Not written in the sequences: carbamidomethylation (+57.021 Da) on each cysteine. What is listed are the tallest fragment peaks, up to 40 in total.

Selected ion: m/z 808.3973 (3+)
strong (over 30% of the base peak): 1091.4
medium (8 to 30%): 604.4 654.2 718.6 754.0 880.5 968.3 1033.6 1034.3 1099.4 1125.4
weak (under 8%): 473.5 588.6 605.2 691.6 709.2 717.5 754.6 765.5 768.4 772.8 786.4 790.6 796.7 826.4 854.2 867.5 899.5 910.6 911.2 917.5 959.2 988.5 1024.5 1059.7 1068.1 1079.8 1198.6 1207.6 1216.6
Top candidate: [+42.0106]-SLDMDSIIAEVKAQYEDIANR
ID confidence: likely
Neutral mass: 2422.170 Da
Interpreted peaks:
mz,ion
588.6,y5
717.5,y6
880.5,y7
1079.8,y9
1207.6,y10
654.2,y11^2
718.6,y12^2
754.0,y13^2
910.6,y16^2
968.3,y17^2
1033.6,y18^2
1091.4,y19^2
604.4,b5
917.5,b8
988.5,b9
1216.6,b11
854.2,b15^2
1068.1,b19^2
1125.4,b20^2
786.4,b7-H2O
899.5,b8-H2O

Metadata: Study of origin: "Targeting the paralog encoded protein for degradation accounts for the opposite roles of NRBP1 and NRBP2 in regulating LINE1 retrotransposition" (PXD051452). The origin of the sample is Homo sapiens. Sample details: strain: MCF-7; material: cells; extract: immunoprecipitate, in-gel trypsin digest. The protein sample was treated with trypsin for digestion. Low-resolution MS/MS; allow 0.5 m/z on fragment masses.